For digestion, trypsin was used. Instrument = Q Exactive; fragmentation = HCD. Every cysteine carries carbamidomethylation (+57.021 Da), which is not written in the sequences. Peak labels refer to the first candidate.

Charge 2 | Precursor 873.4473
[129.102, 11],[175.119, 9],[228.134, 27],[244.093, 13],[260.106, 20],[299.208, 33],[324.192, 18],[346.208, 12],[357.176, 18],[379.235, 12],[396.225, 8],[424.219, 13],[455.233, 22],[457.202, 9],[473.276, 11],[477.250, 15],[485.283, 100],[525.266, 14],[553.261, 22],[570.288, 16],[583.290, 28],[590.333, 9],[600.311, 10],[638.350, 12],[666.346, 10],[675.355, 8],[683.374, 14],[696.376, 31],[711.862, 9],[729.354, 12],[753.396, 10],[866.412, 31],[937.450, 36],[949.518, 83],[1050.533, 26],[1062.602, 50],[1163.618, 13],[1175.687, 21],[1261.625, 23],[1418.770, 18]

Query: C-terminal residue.
That is arginine (R).

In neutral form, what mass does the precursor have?
Taking the proton mass 1.00728 off the m/z and then multiplying by 2 gives 1744.880 Da.

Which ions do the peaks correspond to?
175.119: y1 +R
485.283: y4 +PNV
600.311: y5 +D
729.354: y6 +E
866.412: y7 +H
937.450: y8 +A
1050.533: y9 +L
1163.618: y10 +L
711.862: y12 2+ +MQ
324.192: b3 +(pyro)-QLV
455.233: b4 +M
583.290: b5 +Q
696.376: b6 +L
1261.625: b11
260.106: int(MQ)

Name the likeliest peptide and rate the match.
* (pyro)-QLVMQLLAHEDPNVR [90%]